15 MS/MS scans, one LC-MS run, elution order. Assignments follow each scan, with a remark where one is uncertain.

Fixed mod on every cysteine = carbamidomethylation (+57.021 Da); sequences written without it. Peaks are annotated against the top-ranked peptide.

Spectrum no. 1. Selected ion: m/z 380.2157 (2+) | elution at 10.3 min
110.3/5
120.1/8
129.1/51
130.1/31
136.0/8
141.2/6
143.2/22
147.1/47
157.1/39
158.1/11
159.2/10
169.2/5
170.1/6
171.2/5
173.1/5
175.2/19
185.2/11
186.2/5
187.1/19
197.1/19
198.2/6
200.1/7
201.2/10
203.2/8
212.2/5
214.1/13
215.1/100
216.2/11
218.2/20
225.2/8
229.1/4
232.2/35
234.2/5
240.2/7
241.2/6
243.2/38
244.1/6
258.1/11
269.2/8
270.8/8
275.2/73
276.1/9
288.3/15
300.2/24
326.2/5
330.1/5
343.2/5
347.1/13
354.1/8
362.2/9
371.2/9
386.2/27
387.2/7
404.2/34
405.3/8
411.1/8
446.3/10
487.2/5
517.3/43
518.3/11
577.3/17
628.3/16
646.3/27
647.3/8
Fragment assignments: 129.1 [y1-H2O] | 147.1 [y1] | 200.1 [y2-H2O] | 215.1 [a2] | 218.2 [y2] | 243.2 [b2] | 258.1 [y3-NH3] | 275.2 [y3] | 371.2 [precursor-H2O++] | 386.2 [y4-H2O] | 404.2 [y4] | 405.3 [y4 isotope] | 517.3 [y5] | 518.3 [y5 isotope] | 628.3 [y6-H2O] | 646.3 [y6] | 647.3 [y6 isotope]
Candidates:
- LELEGAK 0.99
Theoretical neutral mass: 758.4174 Da; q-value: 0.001; Taxon: Escherichia coli; Precursor neutral mass: 758.417 Da; Order taken from the database: none

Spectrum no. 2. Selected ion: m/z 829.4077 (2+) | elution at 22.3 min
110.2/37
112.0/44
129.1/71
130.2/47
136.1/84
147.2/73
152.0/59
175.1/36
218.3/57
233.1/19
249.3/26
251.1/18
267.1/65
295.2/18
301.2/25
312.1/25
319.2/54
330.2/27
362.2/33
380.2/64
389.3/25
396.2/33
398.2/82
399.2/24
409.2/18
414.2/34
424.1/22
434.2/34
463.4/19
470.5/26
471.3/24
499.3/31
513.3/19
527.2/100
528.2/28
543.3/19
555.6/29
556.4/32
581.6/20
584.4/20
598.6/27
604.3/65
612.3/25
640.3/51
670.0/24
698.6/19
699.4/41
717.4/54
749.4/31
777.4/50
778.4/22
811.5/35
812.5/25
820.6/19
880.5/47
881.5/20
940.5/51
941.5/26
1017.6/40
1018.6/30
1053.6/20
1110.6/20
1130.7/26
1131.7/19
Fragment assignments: nothing assigned
Candidates: not identified
Precursor neutral mass: 1656.801 Da

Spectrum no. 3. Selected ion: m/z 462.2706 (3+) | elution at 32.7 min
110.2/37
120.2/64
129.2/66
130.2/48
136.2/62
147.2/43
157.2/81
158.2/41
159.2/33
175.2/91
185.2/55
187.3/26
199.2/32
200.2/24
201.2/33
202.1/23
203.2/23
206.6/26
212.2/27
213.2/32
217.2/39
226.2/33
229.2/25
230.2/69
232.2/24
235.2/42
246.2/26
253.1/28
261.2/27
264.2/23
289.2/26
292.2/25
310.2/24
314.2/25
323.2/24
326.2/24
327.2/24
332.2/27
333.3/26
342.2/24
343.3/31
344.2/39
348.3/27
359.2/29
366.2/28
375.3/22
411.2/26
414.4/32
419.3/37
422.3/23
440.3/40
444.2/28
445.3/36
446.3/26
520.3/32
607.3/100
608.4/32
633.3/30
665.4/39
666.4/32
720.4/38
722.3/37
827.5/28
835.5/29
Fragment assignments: 175.2 [y1] | 326.2 [b3-NH3] | 343.3 [b3] | 419.3 [y3] | 422.3 [b4-H2O] | 440.3 [b4] | 520.3 [y4] | 607.3 [y5] | 608.4 [y5 isotope] | 665.4 [b6] | 720.4 [y6]
Candidates:
- KLTPPQISTLMR 0.98
Theoretical neutral mass: 1383.7908 Da; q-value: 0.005; Taxon: Escherichia coli; Precursor neutral mass: 1383.790 Da; Order taken from the database: K1-T3, P5-Q6, L10-M11

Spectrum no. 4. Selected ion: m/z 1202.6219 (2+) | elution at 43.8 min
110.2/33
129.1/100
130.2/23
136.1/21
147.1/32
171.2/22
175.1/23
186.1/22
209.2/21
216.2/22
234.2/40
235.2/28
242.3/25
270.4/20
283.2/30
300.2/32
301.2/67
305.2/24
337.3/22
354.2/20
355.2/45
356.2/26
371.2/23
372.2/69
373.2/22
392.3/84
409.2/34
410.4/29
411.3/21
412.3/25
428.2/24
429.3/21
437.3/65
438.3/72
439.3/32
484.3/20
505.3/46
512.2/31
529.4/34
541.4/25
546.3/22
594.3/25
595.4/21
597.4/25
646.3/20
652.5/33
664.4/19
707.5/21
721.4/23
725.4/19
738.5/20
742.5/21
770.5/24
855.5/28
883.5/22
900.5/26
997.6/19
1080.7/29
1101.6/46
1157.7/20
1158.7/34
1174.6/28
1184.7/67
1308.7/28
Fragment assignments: nothing assigned
Candidates: none found
Precursor neutral mass: 2403.229 Da

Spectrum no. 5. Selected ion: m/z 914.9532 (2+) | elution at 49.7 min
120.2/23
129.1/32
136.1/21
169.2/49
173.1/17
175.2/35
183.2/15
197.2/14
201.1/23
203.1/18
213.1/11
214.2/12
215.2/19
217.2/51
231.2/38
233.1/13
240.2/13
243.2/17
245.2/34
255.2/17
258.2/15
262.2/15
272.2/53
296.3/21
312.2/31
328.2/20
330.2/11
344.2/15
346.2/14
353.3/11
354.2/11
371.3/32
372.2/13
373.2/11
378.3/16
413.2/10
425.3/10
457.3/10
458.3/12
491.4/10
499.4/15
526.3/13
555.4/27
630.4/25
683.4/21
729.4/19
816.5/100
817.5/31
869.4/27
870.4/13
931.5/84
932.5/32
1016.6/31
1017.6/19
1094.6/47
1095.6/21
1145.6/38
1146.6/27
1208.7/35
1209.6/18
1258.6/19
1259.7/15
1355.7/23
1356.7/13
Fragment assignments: nothing assigned
Candidates: no peptide assigned
Precursor neutral mass: 1827.892 Da

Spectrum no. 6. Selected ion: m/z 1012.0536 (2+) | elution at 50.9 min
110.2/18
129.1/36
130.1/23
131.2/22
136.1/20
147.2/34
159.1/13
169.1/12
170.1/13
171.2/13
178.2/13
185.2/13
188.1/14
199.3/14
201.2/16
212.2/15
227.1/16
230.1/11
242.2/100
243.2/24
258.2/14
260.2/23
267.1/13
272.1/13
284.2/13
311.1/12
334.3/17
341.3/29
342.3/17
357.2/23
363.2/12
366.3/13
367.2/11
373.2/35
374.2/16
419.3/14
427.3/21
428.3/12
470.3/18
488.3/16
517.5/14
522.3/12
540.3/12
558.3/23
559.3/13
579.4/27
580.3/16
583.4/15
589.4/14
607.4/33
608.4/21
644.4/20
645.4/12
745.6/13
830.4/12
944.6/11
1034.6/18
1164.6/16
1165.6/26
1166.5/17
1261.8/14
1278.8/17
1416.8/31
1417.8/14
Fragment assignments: nothing assigned
Candidates: no reliable match
Precursor neutral mass: 2022.093 Da

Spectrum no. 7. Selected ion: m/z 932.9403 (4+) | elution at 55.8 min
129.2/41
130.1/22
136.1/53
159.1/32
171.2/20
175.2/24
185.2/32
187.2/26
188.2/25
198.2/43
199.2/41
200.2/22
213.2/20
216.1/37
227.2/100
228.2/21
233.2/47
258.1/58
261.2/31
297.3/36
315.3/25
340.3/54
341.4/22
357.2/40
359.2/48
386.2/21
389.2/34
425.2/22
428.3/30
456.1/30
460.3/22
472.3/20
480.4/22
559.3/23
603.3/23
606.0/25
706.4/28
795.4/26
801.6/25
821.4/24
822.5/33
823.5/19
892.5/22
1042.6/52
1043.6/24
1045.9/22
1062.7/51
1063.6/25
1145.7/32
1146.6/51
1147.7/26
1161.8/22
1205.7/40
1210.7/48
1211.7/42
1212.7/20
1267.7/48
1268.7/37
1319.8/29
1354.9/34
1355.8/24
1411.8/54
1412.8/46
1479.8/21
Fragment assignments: nothing assigned
Candidates: no peptide assigned
Precursor neutral mass: 3727.732 Da

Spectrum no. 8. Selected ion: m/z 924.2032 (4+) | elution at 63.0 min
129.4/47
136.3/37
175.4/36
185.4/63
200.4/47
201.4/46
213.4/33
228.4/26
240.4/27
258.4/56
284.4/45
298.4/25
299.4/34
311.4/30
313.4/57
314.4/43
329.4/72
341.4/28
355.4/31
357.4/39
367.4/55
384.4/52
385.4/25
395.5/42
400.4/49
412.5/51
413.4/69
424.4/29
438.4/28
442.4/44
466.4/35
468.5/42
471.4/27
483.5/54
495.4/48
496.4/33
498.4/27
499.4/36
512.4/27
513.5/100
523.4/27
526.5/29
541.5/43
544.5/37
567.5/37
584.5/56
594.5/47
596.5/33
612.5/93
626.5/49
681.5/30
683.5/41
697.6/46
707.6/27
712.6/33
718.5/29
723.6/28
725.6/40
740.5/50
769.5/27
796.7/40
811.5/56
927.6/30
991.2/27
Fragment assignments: nothing assigned
Candidates: unidentified
Precursor neutral mass: 3692.784 Da

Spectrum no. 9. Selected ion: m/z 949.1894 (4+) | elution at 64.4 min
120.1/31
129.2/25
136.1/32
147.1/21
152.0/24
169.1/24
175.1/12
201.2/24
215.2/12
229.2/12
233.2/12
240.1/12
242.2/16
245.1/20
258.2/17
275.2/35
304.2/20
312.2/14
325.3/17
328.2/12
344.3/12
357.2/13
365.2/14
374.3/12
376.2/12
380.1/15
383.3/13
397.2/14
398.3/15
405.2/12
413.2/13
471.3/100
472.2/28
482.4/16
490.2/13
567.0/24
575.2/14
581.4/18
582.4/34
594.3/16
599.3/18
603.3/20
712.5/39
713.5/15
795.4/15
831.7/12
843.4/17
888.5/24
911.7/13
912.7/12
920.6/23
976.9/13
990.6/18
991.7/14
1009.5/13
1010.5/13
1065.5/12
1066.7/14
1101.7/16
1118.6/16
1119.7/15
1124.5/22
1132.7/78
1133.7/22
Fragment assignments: nothing assigned
Candidates: not identified
Precursor neutral mass: 3792.728 Da

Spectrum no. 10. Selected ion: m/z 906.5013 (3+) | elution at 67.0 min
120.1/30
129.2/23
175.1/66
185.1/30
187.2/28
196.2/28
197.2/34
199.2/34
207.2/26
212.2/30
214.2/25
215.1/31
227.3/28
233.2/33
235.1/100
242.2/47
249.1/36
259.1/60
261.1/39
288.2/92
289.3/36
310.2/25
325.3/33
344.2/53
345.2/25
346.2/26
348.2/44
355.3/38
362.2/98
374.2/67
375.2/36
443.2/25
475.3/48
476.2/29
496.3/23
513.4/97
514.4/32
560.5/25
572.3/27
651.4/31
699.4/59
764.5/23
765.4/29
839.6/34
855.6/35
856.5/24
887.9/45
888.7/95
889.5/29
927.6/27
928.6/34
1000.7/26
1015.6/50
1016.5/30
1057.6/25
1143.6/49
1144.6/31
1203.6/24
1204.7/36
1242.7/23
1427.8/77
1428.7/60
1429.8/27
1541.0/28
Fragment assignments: nothing assigned
Candidates: unidentified
Precursor neutral mass: 2716.482 Da

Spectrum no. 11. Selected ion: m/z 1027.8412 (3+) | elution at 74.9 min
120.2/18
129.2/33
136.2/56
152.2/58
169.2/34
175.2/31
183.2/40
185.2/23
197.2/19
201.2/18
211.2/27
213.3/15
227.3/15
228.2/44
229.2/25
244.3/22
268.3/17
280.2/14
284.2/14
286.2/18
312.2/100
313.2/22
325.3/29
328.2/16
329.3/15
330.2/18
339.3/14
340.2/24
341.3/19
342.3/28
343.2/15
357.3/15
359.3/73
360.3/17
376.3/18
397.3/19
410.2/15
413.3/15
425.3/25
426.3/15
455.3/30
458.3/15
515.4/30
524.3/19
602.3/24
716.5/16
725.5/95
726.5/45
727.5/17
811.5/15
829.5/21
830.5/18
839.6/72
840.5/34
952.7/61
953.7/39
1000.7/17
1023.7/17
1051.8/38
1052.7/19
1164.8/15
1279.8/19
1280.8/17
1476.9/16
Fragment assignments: 136.2 [imm(Y)] | 175.2 [y1] | 211.2 [b2-NH3] | 228.2 [b2] | 244.3 [y2-H2O] | 284.2 [b5++] | 325.3 [b3] | 342.3 [y3-NH3] | 359.3 [y3] | 360.3 [y3 isotope] | 458.3 [y4] | 515.4 [y5] | 725.5 [y7] | 726.5 [y7 isotope] | 811.5 [b7-H2O] | 829.5 [b7] | 839.6 [y8] | 840.5 [y8 isotope] | 952.7 [y9] | 953.7 [y9 isotope] | 1051.8 [y10] | 1052.7 [y10 isotope] | 1164.8 [y11] | 1279.8 [y12] | 1280.8 [y12 isotope]
Candidates:
- INPIEDM[Oxidation]PYDENGTPVDIVLNPLGVPSR picked at isotope +1 0.90
Theoretical neutral mass: 3079.5172 Da; Precursor neutral mass: 3080.502 Da (M+1 peak); Order taken from the database: I1-N2, I4-E5, D6-M7, P8-V16, P22-L23, P26-S27

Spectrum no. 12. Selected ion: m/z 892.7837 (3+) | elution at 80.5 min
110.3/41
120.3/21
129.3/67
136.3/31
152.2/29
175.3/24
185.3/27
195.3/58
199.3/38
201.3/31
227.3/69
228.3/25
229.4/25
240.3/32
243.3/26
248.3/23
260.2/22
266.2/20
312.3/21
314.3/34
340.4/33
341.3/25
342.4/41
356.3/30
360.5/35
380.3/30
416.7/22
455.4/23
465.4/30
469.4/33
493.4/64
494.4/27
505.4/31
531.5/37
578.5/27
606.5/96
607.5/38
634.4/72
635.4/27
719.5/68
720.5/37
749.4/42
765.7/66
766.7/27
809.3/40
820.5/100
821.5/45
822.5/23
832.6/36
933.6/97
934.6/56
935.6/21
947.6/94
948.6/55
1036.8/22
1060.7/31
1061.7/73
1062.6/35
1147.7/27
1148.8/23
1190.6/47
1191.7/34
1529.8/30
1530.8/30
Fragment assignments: nothing assigned
Candidates: not identified
Precursor neutral mass: 2675.329 Da

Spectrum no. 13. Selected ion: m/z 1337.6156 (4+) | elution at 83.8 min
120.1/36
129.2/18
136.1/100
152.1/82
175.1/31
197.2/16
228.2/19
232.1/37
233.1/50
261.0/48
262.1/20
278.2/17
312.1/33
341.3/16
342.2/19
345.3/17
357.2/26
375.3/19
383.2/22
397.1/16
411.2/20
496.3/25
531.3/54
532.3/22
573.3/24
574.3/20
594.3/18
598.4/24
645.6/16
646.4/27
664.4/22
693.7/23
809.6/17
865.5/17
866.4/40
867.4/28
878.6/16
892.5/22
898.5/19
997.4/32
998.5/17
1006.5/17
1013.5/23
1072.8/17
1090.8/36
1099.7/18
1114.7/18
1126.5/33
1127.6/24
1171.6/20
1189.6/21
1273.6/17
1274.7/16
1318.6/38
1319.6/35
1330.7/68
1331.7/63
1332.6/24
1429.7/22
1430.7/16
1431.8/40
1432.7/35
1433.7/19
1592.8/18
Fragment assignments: nothing assigned
Candidates: unidentified
Precursor neutral mass: 5346.433 Da

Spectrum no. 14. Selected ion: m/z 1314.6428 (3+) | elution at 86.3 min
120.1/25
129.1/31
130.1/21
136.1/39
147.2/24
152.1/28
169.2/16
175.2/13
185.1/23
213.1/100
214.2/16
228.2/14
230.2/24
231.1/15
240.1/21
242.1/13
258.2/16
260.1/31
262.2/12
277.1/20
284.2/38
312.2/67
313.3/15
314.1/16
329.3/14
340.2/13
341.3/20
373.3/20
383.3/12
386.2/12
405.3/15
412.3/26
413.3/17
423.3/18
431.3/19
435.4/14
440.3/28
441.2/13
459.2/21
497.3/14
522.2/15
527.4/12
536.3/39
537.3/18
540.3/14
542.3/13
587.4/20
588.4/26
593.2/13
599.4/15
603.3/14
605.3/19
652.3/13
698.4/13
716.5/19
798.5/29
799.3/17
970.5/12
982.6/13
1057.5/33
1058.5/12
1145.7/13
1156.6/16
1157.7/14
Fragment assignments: nothing assigned
Candidates: unassigned
Precursor neutral mass: 3940.907 Da

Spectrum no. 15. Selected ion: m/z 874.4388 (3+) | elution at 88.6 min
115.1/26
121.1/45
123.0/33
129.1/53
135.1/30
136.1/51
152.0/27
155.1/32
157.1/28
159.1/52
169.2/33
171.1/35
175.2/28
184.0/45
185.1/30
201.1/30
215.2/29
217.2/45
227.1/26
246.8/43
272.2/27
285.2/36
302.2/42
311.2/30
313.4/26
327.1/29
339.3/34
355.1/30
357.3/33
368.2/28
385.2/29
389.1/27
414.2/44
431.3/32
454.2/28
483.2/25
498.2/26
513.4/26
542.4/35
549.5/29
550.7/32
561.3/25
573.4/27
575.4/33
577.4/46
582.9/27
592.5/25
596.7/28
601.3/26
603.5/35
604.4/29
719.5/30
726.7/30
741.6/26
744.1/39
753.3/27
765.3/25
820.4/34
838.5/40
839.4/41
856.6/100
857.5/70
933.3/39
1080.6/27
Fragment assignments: nothing assigned
Candidates: no confident match
Precursor neutral mass: 2620.295 Da

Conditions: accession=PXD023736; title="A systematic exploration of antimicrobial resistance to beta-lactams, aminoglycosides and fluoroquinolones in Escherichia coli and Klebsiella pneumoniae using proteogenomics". Source species: Escherichia coli. Recorded for this sample: material: cell pellet; medium: Mueller-Hinton II broth; time: overnight culture. Enzymatic digestion was performed using trypsin. Which instrument and fragmentation? Orbitrap Fusion Lumos and HCD. The fragment scans are low resolution (about ±0.5 m/z).